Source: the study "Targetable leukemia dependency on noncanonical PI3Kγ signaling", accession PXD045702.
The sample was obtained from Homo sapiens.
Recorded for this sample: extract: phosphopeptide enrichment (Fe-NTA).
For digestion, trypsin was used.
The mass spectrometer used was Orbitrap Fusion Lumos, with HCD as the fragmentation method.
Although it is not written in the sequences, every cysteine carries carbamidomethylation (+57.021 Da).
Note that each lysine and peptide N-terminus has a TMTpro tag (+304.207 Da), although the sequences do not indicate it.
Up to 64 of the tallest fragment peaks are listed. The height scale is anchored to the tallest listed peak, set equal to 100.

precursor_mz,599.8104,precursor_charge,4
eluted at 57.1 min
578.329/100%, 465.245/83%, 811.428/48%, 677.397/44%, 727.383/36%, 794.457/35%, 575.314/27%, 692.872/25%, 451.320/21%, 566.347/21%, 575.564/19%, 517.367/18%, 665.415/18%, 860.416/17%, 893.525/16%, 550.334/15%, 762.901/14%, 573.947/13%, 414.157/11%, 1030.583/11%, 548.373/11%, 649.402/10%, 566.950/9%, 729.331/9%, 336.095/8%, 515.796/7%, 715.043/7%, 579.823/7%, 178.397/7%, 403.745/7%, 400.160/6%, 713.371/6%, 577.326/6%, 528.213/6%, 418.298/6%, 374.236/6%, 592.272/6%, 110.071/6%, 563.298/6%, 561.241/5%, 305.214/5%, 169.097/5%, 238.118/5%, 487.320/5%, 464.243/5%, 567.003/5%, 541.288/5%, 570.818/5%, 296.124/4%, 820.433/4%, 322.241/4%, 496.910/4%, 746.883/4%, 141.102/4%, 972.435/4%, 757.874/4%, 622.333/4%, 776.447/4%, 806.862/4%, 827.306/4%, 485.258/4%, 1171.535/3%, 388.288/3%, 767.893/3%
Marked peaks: y1+ +K 451.320; y2+ +D 566.347; y3+ +V 665.415; y4+ +E 794.457; y5+ +V 893.525; y6+ +H 1030.583; y6++ 515.796; y7++ +Q 579.823; y9++ +PE 692.872; y12++ +PAS[Phospho] 860.416; y12+++ 573.947; b1+ +C 465.245; b2+ +L 578.329; b3+ +V 677.397; y4-H2O+ 776.447; y7-H2O++ 570.818; y10-H3PO4++ 727.383; y11-H3PO4++ 762.901; y12-H3PO4++ 811.428; a2+ 550.334; a3+ 649.402; precursor-H3PO4++++ 575.314; int PA-CO 141.102; int PA 169.097; int PAS[Phospho] 336.095; imm(H) 110.071; intact tag 305.214; precursor-H3PO4++++ 13C 575.564
Putative peptide: CLVPAS[Phospho]PEQHVEVDK 99%
Mods: phosphorylation on S6; Formula: C89[13C]14H169N22[15N]4O34PS; Precursor mass error: +0.9 ppm; Matched intensity: 75%; Cleavages seen: 11 of 14; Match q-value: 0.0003; Protein: Rho GTPase-activating protein 4 (ARHGAP4, P98171); Residues: 855-869; Observed mass: 2395.212 Da; Residues the ladder does not order: P4-S6, P7-E8